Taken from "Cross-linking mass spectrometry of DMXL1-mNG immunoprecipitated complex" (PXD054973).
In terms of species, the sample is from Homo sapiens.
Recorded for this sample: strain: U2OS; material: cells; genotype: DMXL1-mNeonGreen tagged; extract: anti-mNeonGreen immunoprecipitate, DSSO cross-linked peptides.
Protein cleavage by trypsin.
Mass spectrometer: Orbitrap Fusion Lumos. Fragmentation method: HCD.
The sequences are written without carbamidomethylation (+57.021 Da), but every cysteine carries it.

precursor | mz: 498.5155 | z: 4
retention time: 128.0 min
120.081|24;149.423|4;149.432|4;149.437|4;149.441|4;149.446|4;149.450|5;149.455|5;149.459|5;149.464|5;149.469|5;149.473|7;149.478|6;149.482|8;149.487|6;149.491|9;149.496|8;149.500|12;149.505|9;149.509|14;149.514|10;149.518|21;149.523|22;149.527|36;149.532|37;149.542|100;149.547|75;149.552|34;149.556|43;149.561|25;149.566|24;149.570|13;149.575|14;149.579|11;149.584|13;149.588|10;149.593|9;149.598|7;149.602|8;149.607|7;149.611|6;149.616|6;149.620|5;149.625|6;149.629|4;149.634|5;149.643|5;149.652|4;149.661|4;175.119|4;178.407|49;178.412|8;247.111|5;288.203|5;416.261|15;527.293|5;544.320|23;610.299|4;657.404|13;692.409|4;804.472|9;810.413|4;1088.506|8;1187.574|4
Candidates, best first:
#1 ELHFTLSMEVFLQQLR [probable]
Mods: none
Precursor error: -0.9 ppm
Matched intensity: 14%
Bonds covered: 7 of 15
Protein: DmX-like protein 1 (DMXL1, Q9Y485)
Position in protein: 399-414
Species: Homo sapiens
Peak assignments:
ion	m/z
imm(F)	120.081
y4	544.320
y3	416.261
y5	657.404
y6	804.472
b9	1088.506
y2	288.203
y4-NH3	527.293
b10	1187.574
b5-H2O	610.299
y1	175.119
b7-H2O	810.413